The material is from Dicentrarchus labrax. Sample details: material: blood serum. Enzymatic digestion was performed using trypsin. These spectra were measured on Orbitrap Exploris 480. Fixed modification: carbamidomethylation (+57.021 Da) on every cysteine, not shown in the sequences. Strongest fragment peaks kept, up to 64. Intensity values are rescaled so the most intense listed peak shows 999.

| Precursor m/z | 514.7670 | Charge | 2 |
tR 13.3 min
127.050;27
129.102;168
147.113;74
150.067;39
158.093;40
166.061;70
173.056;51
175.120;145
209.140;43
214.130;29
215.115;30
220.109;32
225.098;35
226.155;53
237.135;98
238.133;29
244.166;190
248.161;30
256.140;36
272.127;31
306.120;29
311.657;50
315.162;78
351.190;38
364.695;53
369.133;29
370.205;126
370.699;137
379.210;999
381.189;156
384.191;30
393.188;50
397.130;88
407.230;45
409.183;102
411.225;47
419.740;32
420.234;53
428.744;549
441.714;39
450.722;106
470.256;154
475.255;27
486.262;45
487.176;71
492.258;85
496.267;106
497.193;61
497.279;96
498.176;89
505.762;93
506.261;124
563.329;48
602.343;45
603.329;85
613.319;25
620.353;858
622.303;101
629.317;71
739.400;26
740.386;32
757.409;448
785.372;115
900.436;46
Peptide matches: {"GDVHGRYPK": 0.99}
PTMs: none
Elemental formula: C45H69N15O13
Explained intensity: 71%
Bonds covered: 8 of 8
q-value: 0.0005
Neutral mass: 1027.519 Da
Cleavage: one end was not made by the enzyme
Stretches of unproven order: none
Assigned peaks:
127.050;27 [?]
129.102;168 [y1-18]
147.113;74 [y1]
150.067;39 [?]
158.093;40 [?]
166.061;70 [?]
173.056;51 [b2]
175.120;145 [?]
209.140;43 [int. VH-28]
214.130;29 [int. GR]
215.115;30 [?]
220.109;32 [?]
225.098;35 [?]
226.155;53 [y2-18]
237.135;98 [int. VH]
238.133;29 [?]
244.166;190 [y2]
248.161;30 [?]
256.140;36 [?]
272.127;31 [b3]
306.120;29 [?]
311.657;50 [b6^2]
315.162;78 [?]
351.190;38 [int. HGR]
364.695;53 [?]
369.133;29 [?]
370.205;126 [?]
370.699;137 [y6-17^2]
379.210;999 [y6^2]
381.189;156 [a4]
384.191;30 [?]
393.188;50 [b7^2]
397.130;88 [?]
407.230;45 [y3]
409.183;102 [b4]
411.225;47 [?]
419.740;32 [?]
420.234;53 [y7-17^2]
428.744;549 [y7^2]
441.714;39 [b8^2]
450.722;106 [?]
470.256;154 [?]
475.255;27 [?]
486.262;45 [y8^2]
487.176;71 [?]
492.258;85 [?]
496.267;106 [?]
497.193;61 [?]
497.279;96 [?]
498.176;89 [?]
505.762;93 [prec-18^2]
506.261;124 [prec-17^2]
563.329;48 [y4]
602.343;45 [?]
603.329;85 [y5-17]
613.319;25 [?]
620.353;858 [y5]
622.303;101 [b6]
629.317;71 [?]
739.400;26 [?]
740.386;32 [y6-17]
757.409;448 [y6]
785.372;115 [b7]
900.436;46 [?]